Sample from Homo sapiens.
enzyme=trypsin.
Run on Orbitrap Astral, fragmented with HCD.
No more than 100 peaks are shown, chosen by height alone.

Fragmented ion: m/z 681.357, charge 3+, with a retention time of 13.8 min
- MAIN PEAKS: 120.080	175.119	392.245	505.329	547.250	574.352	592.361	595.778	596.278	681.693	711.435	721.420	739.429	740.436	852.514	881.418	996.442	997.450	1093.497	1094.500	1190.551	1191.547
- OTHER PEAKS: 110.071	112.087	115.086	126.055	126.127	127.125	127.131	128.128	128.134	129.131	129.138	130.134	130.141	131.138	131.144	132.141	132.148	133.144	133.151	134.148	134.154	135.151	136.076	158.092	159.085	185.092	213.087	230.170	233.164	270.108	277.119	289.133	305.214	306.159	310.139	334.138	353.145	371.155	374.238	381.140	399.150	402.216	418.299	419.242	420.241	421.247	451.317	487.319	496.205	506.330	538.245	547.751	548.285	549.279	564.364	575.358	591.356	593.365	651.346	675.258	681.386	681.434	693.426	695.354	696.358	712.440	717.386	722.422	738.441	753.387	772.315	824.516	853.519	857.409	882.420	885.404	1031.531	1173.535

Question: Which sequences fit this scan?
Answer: (+304.21)-SISFIPPDGEFELMR
Probability: 99%

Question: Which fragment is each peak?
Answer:
112.087: Imm-R-NH3
120.080: Imm-F
126.127: reporter
127.125: reporter
127.131: reporter
128.128: reporter
128.134: reporter
129.131: reporter
129.138: reporter
130.134: reporter
130.141: reporter
131.138: reporter
131.144: reporter
132.141: reporter
132.148: reporter
133.144: reporter
133.151: reporter
134.148: reporter
134.154: reporter
135.151: reporter
158.092: y1-NH3
175.119: y1
185.092: internal-PD-CO
213.087: internal-PD
270.108: internal-PDG
277.119: internal-EF
289.133: y2-NH3
305.214: cleaved tag
306.159: y2
310.139: internal-PPD
334.138: internal-GEF
392.245: b1
399.150: internal-PDGE
402.216: y3-NH3
419.242: y3
420.241: y3 isotope
487.319: b2-H2O
496.205: internal-PPDGE
505.329: b2
506.330: b2 isotope
538.245: y9-H2O²⁺
547.250: y9²⁺
547.751: y9²⁺ isotope
548.285: y4
564.364: a3
574.352: b3-H2O
575.358: b3-H2O isotope
592.361: b3
593.365: b3 isotope
595.778: y10²⁺
596.278: y10²⁺ isotope
675.258: internal-PDGEFE
695.354: y5
696.358: y5 isotope
711.435: a4
712.440: a4 isotope
721.420: b4-H2O
722.422: b4-H2O isotope
739.429: b4
740.436: b4 isotope
824.516: a5
852.514: b5
853.519: b5 isotope
881.418: y7
882.420: y7 isotope
996.442: y8
997.450: y8 isotope
1093.497: y9
1094.500: y9 isotope
1190.551: y10
1191.547: y10 isotope

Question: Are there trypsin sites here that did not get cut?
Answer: No missed sites.

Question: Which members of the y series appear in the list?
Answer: y1, y2, y3, y4, y5, y7, y8, y9 and y10.

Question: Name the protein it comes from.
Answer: AP-2 complex subunit mu (AP2M1, Q96CW1), residues 262 to 276.